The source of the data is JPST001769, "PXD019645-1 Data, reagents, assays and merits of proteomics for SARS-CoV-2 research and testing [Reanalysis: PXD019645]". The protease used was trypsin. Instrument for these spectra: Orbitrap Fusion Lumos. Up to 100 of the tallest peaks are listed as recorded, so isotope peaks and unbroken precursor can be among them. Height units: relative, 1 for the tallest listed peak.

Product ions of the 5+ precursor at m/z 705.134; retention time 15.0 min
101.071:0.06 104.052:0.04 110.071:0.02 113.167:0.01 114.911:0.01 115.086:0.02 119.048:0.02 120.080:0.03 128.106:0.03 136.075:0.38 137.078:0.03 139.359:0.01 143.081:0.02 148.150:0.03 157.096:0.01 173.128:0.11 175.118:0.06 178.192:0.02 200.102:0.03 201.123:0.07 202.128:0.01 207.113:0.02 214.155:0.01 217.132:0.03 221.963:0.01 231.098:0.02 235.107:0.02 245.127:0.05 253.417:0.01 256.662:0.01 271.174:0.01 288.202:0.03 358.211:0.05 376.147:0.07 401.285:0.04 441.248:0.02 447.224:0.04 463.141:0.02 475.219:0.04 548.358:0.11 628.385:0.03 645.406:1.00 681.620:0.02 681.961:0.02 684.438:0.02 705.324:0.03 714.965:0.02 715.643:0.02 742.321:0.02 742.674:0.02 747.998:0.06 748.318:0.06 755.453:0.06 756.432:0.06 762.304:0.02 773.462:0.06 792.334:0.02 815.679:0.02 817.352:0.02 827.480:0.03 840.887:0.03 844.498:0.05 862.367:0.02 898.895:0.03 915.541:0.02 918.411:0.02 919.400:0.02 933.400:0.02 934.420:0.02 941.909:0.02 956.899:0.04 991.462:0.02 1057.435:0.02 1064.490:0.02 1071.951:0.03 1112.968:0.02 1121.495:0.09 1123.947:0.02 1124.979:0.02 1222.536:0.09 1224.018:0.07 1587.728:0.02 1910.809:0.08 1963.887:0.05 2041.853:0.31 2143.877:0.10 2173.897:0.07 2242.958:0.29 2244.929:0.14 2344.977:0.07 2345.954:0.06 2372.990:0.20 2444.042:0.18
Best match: VTMDDFLTAHHEMGHIQYDMAYAAQPFLLR
Confidence in the match: 0.90
Modifications: none
Theoretical neutral mass: 3520.6366 Da
Intensity explained: 58%
Backbone bonds with an ion: 14 of 29
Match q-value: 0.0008
Order not shown by the fragments: V1-T2, M3-I16, Y18-D19
Ions assigned:
y5	645.406
imm. Y	136.075
b20	2372.990
b21	2444.042
a2	173.128
y4	548.358
b21^2	1222.536
b19^2	1121.495
b2	201.123
y6	773.462
b19^3	747.998
y6-17	756.432
y1	175.118
imm. Q	101.071
b17	1963.887
y7	844.498
int. PF	245.127
int. PFL	358.211
imm. M	104.052
y3	401.285
int. PF-28	217.132
int. AQ	200.102
imm. Y M+1	137.078
imm. F	120.080
y2	288.202
y5-17	628.385
y7-17	827.480
int. AA-28	115.086
int. AY-28	207.113
b16^2	918.411
y8	915.541
int. AA	143.081
imm. H	110.071
b19-17^2	1112.968
int. AY	235.107
y2-17	271.174
b2 M+1	202.128